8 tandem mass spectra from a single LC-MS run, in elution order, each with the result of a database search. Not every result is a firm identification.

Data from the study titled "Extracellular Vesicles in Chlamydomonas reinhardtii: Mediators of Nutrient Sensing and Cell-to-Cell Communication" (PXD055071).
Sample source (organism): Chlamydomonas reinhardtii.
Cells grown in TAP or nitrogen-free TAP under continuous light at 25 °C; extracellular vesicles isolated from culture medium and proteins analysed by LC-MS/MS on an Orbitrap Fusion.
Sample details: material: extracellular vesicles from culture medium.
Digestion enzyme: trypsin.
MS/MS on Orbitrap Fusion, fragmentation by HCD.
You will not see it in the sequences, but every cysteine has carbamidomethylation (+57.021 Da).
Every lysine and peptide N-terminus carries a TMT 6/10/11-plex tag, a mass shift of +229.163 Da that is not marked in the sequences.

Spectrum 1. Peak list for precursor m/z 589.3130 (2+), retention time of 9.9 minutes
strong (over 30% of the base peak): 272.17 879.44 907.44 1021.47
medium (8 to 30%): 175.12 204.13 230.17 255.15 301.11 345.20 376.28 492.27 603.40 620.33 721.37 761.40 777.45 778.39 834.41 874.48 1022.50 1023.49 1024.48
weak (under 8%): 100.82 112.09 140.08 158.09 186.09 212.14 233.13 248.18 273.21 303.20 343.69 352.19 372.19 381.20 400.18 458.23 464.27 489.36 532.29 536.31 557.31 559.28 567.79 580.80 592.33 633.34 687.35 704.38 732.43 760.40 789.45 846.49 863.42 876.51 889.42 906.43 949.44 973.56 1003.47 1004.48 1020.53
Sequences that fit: not identified

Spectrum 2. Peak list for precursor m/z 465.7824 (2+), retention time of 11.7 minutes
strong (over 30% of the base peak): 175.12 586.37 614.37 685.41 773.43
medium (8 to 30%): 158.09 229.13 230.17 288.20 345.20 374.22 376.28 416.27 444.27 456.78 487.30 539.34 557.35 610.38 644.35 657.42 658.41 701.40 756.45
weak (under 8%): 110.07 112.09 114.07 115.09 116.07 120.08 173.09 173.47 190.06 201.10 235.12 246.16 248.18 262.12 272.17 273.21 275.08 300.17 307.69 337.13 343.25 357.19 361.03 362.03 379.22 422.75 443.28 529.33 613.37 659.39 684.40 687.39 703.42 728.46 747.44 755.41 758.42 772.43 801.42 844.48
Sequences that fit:
1. DVLGAAR [80%]
Marked peaks: 112.09 (R-NH3 immonium), 158.09 (y1-NH3), 175.12 (y1), 229.13 (y2-NH3), 230.17 (intact tag), 246.16 (y2), 300.17 (y3-NH3), 345.20 (b1), 357.19 (y4-NH3), 374.22 (y4), 416.27 (a2), 444.27 (b2), 456.78 (parent-H2O^2+), 487.30 (y5), 539.34 (b3-H2O), 557.35 (b3), 586.37 (y6), 614.37 (b4), 657.42 (a5), 685.41 (b5), 728.46 (a6), 756.45 (b6)

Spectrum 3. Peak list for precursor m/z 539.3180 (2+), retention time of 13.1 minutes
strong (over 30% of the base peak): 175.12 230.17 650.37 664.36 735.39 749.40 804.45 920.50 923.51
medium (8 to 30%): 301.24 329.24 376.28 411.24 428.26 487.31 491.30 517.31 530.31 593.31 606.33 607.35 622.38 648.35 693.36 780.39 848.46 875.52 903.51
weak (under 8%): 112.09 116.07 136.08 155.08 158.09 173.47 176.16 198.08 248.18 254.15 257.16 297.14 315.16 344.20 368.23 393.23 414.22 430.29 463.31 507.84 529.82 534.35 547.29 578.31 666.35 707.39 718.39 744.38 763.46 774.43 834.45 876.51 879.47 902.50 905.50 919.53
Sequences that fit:
1. VTGYPGVR [90%]
Calculated mass: 1076.6181 Da; Share of listed intensity explained: 46%; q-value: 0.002
Marked peaks: 112.09 (R-NH3 immonium), 136.08 (Y immonium), 158.09 (y1-NH3), 175.12 (y1), 230.17 (intact tag), 254.15 (internal PGV), 257.16 (y2-NH3), 301.24 (a1), 329.24 (b1), 411.24 (y4-NH3), 428.26 (y4), 487.31 (b3), 530.31 (parent-H2O^2+), 622.38 (a4), 648.35 (y6), 650.37 (b4), 749.40 (y7), 804.45 (b6), 875.52 (a7), 903.51 (b7)
Looks chimeric with: YAEAAVSSDDK, charge 3, m/z 538.62; its peaks: 376.28 (y1), 491.30 (y2), 593.31 (b3), 606.33 (y3), 693.36 (y4), 735.39 (b5), 780.39 (y5), 834.45 (b6), 879.47 (y6)

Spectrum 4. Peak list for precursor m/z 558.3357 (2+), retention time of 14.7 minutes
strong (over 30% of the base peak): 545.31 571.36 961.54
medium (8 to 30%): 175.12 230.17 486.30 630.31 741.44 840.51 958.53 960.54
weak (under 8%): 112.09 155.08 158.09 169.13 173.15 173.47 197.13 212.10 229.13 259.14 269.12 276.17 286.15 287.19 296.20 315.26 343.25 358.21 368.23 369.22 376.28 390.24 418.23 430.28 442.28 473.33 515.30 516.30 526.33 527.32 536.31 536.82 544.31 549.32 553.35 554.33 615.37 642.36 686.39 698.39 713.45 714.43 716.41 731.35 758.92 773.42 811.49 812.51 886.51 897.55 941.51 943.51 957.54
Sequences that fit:
1. LSDPVVTR [95%]
Calculated mass: 1114.6549 Da; Share of listed intensity explained: 63%; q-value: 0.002
Marked peaks: 112.09 (R-NH3 immonium), 158.09 (y1-NH3), 169.13 (internal PV-CO), 175.12 (y1), 197.13 (internal PV), 230.17 (intact tag), 259.14 (y2-NH3), 276.17 (y2), 296.20 (internal PVV), 315.26 (a1), 343.25 (b1), 358.21 (y3-NH3), 430.28 (b2), 545.31 (b3), 549.32 (parent-H2O^2+), 553.35 (y5-H2O), 554.33 (y5-NH3), 571.36 (y5), 642.36 (b4), 686.39 (y6), 713.45 (a5), 741.44 (b5), 773.42 (y7), 812.51 (a6), 840.51 (b6)

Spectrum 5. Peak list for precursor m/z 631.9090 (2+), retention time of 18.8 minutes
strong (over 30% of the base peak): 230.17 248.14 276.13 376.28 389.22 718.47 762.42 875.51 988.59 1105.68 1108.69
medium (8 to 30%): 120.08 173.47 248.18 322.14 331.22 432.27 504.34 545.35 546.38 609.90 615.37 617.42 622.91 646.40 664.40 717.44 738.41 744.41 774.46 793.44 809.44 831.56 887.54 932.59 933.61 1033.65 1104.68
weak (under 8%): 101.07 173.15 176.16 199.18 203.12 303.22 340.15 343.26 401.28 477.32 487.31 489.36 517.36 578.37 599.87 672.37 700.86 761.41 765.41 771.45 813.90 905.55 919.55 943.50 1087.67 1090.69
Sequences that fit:
1. TTITAGLK [98%]
Calculated mass: 1261.8011 Da; Share of listed intensity explained: 29%; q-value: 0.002
Marked peaks: 230.17 (intact tag), 303.22 (a1), 331.22 (b1), 376.28 (y1), 432.27 (b2), 489.36 (y2), 517.36 (a3), 545.35 (b3), 546.38 (y3), 617.42 (y4), 622.91 (parent-H2O^2+), 646.40 (b4), 717.44 (b5), 718.47 (y5), 774.46 (b6), 831.56 (y6), 887.54 (b7), 932.59 (y7)

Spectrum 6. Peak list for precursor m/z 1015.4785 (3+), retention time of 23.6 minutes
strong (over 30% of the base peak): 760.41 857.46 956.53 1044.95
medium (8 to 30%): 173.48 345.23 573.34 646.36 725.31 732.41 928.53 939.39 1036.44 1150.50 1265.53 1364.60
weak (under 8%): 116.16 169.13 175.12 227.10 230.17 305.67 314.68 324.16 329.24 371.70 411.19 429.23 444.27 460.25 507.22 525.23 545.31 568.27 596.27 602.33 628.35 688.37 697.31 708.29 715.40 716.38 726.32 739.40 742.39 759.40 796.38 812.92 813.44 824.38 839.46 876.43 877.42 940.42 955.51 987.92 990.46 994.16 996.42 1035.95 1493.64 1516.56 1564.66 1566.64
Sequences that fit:
1. VDTTNPVPPESNAEVDCNGMDLDAVR [99%]
Calculated mass: 3043.4066 Da; Share of listed intensity explained: 81%; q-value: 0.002
Marked peaks: 175.12 (y1), 227.10 (internal PE), 230.17 (intact tag), 324.16 (internal PPE), 329.24 (b1), 345.23 (y3), 411.19 (internal PPES), 444.27 (b2), 460.25 (y4), 525.23 (internal PPESN), 545.31 (b3), 573.34 (y5), 596.27 (internal PPESNA), 628.35 (b4-H2O), 646.36 (b4), 688.37 (y6), 732.41 (a5), 742.39 (b5-H2O), 760.41 (b5), 839.46 (b6-H2O), 857.46 (b6), 876.43 (y8), 928.53 (a7), 939.39 (y17-NH3^2+), 956.53 (b7), 987.92 (y18-NH3^2+), 996.42 (y18^2+), 1035.95 (y19-H2O^2+), 1036.44 (y19-NH3^2+), 1044.95 (y19^2+), 1150.50 (y10), 1265.53 (y11), 1364.60 (y12), 1493.64 (y13), 1564.66 (y14)

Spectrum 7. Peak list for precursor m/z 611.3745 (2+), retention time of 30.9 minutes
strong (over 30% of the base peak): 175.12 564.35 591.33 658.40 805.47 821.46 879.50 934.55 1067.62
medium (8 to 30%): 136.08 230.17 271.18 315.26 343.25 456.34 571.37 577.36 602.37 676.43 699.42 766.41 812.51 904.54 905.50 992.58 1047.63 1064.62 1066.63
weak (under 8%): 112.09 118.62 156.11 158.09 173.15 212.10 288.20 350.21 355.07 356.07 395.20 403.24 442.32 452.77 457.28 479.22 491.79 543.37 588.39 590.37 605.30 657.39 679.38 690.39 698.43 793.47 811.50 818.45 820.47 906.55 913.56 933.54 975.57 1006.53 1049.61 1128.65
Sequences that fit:
1. LLSDYILR [95%]
Calculated mass: 1220.7332 Da; Share of listed intensity explained: 55%; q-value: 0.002
Marked peaks: 112.09 (R-NH3 immonium), 136.08 (Y immonium), 158.09 (y1-NH3), 175.12 (y1), 230.17 (intact tag), 271.18 (y2-NH3), 288.20 (y2), 315.26 (a1), 343.25 (b1), 456.34 (b2), 479.22 (internal LSDY), 543.37 (b3), 564.35 (y4), 602.37 (parent-H2O^2+), 658.40 (b4), 679.38 (y5), 766.41 (y6), 793.47 (a5), 821.46 (b5), 879.50 (y7), 906.55 (a6), 934.55 (b6), 1047.63 (b7)

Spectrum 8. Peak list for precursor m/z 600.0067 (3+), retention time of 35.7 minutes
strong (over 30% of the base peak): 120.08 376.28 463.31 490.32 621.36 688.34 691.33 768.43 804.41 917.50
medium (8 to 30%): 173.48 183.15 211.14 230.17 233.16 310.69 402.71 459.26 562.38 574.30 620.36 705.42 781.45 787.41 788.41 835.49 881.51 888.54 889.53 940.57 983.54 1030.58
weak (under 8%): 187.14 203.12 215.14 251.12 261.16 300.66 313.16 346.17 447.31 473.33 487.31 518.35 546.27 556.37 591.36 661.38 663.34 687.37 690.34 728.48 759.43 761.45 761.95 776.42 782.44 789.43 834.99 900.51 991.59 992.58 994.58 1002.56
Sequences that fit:
1. TECALLLFMNK [98%]
Calculated mass: 1796.9934 Da; Share of listed intensity explained: 58%; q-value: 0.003
Marked peaks: 120.08 (F immonium), 230.17 (intact tag), 233.16 (internal LF-CO), 261.16 (internal LF), 376.28 (y1), 490.32 (y2), 621.36 (y3), 663.34 (a4), 691.33 (b4), 768.43 (y4), 776.42 (a5), 804.41 (b5), 881.51 (y5), 917.50 (b6), 1030.58 (b7)